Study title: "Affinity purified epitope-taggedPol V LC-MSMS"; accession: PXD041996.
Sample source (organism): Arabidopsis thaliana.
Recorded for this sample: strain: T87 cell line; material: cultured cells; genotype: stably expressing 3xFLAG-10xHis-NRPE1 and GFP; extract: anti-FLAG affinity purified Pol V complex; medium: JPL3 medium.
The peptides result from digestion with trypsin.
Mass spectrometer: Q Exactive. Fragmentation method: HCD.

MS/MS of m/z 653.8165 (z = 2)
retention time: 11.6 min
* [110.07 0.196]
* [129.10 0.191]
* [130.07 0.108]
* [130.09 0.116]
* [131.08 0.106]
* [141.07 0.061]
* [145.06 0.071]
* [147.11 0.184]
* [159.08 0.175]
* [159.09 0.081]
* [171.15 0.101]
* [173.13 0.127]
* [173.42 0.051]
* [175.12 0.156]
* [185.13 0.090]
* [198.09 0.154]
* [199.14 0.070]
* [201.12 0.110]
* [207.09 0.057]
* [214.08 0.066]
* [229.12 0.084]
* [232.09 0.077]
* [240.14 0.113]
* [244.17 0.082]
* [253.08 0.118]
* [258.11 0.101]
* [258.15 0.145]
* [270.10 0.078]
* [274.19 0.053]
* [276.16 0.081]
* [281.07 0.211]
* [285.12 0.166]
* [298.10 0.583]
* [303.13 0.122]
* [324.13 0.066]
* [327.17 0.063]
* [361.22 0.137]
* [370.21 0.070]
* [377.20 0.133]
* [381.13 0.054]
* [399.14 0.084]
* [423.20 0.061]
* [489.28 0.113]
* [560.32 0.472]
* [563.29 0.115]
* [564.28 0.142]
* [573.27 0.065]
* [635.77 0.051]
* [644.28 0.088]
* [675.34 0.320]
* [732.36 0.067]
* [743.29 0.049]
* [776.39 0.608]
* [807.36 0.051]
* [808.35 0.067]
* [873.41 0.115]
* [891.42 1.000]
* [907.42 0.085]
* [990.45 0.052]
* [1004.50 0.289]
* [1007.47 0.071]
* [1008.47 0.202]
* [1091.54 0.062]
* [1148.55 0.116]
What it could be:
  ASGSLDTDAQSVR (near certain, 99%)
Formula: C51H87N17O23
Explained intensity: 55%
Bonds covered: 11 of 12
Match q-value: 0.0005
Peptide ends: one end was not made by the enzyme
Stretches of unproven order: A1-S2
Annotation:
mz,ion
175.12,y1
274.19,y2
361.22,y3
489.28,y4
560.32,y5
675.34,y6
776.39,y7
891.42,y8
1004.50,y9
1091.54,y10
1148.55,y11
159.08,b2
303.13,b4
873.41,y8-H2O
141.07,b2-H2O
198.09,b3-H2O
285.12,b4-H2O
131.08,a2
145.06,internal SG
173.13,internal SL-CO
201.12,internal SL
214.08,internal SGS-H2O
229.12,internal LD
232.09,internal SGS
240.14,internal GSL-H2O
258.15,internal GSL